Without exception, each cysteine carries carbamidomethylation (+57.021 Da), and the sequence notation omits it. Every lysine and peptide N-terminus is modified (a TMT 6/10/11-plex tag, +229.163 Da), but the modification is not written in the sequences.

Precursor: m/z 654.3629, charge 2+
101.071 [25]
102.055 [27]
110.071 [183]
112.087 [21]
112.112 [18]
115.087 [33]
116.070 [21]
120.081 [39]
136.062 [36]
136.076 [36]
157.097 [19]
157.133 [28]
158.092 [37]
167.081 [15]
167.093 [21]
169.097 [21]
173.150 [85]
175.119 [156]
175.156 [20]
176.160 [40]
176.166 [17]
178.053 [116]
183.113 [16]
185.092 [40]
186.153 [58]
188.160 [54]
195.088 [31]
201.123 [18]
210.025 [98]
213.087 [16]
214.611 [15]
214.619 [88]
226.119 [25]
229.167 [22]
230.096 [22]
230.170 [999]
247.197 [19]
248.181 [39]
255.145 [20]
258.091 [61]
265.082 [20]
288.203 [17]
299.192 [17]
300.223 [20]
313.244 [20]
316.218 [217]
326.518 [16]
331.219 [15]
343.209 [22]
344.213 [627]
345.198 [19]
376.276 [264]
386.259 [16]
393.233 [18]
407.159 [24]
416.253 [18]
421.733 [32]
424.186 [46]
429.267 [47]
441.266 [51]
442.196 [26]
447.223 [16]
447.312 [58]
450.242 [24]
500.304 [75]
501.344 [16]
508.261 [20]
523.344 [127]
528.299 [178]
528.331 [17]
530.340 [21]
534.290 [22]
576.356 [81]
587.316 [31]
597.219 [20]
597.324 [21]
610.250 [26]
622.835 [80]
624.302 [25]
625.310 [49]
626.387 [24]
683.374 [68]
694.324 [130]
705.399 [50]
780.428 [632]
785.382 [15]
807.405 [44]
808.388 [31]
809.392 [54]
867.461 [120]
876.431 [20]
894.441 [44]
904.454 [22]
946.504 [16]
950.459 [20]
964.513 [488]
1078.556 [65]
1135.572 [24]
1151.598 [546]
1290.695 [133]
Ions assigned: 376.276 is y1 +K, 523.344 is y2 +F, 683.374 is y3 +C, 780.428 is y4 +P, 867.461 is y5 +S, 964.513 is y6 +P, 344.213 is b1 +N, 441.266 is b2 +P, 528.299 is b3 +S, 785.382 is b5 +PC, 946.504 is y6-H2O, 316.218 is a1, 500.304 is a3, 120.081 is immonium F, 230.170 is whole tag
Putative peptide: NPSPCFK
Confidence in the match: 0.99
Could also be: none in contention
Modifications: only the fixed ones; Chemical formula: C53[13C]8H96N12[15N]2O15S; Mass error: +0.2 ppm; Explained intensity: 51%; Backbone bonds with an ion: 6 of 6; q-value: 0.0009; Protein's organism: Homo sapiens; Order taken from the database: none

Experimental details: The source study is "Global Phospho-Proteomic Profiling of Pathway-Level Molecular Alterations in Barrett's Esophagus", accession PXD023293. The sample was obtained from Homo sapiens. Experimental condition: material: esophageal biopsy; multiplexed: Barrett's esophagus, paired adjacent normal and non-Barrett's control biopsies. Protease for the digest: trypsin. The peptides were measured on Q Exactive HF-X. The software merged each recognised isotope cluster into one peak at charge 1.